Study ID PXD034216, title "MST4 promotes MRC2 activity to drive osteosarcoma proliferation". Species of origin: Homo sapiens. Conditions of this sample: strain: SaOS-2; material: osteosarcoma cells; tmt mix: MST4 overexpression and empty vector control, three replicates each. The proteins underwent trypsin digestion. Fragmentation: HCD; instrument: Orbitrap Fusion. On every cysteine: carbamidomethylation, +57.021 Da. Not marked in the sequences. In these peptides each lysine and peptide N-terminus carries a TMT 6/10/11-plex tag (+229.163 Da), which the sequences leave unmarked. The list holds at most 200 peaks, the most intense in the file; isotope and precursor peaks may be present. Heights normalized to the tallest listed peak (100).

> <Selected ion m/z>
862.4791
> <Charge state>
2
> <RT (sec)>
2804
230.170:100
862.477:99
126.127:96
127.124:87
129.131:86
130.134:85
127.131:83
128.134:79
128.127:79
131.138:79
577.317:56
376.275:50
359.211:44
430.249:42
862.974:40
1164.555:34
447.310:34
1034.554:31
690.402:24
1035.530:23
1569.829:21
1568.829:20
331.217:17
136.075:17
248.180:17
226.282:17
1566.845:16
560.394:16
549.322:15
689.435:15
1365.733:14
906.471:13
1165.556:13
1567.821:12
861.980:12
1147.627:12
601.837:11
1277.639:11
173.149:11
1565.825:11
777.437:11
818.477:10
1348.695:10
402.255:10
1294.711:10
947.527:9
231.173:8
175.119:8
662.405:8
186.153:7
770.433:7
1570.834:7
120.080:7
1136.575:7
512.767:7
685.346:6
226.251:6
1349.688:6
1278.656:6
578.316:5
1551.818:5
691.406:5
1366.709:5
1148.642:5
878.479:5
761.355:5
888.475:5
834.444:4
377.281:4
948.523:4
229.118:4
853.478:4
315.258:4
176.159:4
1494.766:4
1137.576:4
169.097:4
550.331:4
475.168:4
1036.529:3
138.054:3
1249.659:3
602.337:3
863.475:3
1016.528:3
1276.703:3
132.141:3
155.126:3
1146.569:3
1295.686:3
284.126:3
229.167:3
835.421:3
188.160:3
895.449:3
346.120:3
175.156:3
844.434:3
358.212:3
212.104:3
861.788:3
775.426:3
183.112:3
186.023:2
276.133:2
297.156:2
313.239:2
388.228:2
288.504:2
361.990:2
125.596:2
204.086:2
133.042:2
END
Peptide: EAFISEEEIAK (prob. 0.99)
Modifications: only the fixed ones
Chemical formula: C72[13C]8H128N14[15N]2O25
Share of listed intensity explained: 81%
Bond coverage: 10 of 10
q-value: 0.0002
Ions assigned:
m/z 230.170: cleaved tag
m/z 862.477: parent++
m/z 126.127: reporter ion
m/z 127.124: reporter ion
m/z 129.131: reporter ion
m/z 130.134: reporter ion
m/z 127.131: reporter ion
m/z 128.134: reporter ion
m/z 128.127: reporter ion
m/z 131.138: reporter ion
m/z 577.317: b3
m/z 376.275: y1
m/z 359.211: b1
m/z 430.249: b2
m/z 862.974: parent++ iso1
m/z 1164.555: b8
m/z 447.310: y2
m/z 1034.554: y7
m/z 690.402: b4
m/z 1035.530: b7
m/z 331.217: a1
m/z 560.394: y3
m/z 549.322: a3
m/z 689.435: y4
m/z 1365.733: y10
m/z 906.471: b6
m/z 1165.556: b8 iso1
m/z 1147.627: y8
m/z 1277.639: b9
m/z 777.437: b5
m/z 818.477: y5
m/z 1348.695: b10
m/z 402.255: a2
m/z 1294.711: y9
m/z 947.527: y6
m/z 231.173: cleaved tag iso1
m/z 662.405: a4
m/z 120.080: F immonium
m/z 1349.688: b10 iso1
m/z 578.316: b3 iso1
m/z 691.406: b4 iso1
m/z 878.479: a6
m/z 888.475: b6-H2O
m/z 377.281: y1 iso1
m/z 948.523: y6 iso1
m/z 853.478: parent-H2O++
m/z 550.331: a3 iso1
m/z 475.168: int. SEEE
m/z 1036.529: b7 iso1
m/z 863.475: parent++ iso2
m/z 1016.528: y7-H2O
m/z 1276.703: y9-H2O
m/z 132.141: reporter ion iso1
m/z 1146.569: b8-H2O